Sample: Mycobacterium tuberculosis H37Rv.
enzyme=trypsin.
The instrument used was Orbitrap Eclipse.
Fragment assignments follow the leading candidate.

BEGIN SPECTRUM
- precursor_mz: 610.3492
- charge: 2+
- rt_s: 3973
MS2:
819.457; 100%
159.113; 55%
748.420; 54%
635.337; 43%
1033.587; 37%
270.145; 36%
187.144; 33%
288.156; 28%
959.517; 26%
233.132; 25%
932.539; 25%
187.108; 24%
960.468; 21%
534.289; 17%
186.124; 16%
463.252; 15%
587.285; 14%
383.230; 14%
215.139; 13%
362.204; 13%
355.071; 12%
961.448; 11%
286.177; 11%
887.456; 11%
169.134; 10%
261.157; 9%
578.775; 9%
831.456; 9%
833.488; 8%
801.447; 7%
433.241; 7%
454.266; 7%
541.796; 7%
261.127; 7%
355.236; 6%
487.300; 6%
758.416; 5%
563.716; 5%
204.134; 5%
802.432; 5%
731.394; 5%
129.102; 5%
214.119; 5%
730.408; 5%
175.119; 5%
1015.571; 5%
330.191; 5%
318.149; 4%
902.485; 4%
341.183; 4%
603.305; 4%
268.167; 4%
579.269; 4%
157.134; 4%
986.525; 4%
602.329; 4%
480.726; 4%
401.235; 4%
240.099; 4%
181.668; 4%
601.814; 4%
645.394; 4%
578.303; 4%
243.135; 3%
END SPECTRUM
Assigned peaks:
204.134,y2+
261.157,y3+
362.204,y4+
463.252,y5+
534.289,y6+
635.337,y7+
748.420,y8+
819.457,y9+
932.539,y10+
1033.587,y11+
187.108,b2+
288.156,b3+
401.235,b4+
129.102,y1-H2O+
186.124,y2-H2O+
730.408,y8-H2O+
731.394,y8-NH3+
801.447,y9-H2O+
802.432,y9-NH3+
1015.571,y11-H2O+
270.145,b3-H2O+
383.230,b4-H2O+
454.266,b5-H2O+
159.113,a2+
187.144,internal TI-CO
215.139,internal TI
268.167,internal TIA-H2O
286.177,internal TIA
Hits:
1) SVTIALTATTGGK | 99%
PTMs: none
Elemental formula: C52H94N14O19
Theoretical neutral mass: 1218.6820 Da
Mass error: +1.5 ppm
Explained intensity: 68%
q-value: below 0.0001
Protein's organism: Mycobacterium tuberculosis
Order taken from the database: S1-V2, G12-K13
Another precursor seems to contribute: M[Oxidation]IGAGELVSAAGK (2+, m/z 610.32): b2+ 261.127, b3+ 318.149, y5+ 433.241, y7+ 645.394, y9+ 831.456, y11+ 959.517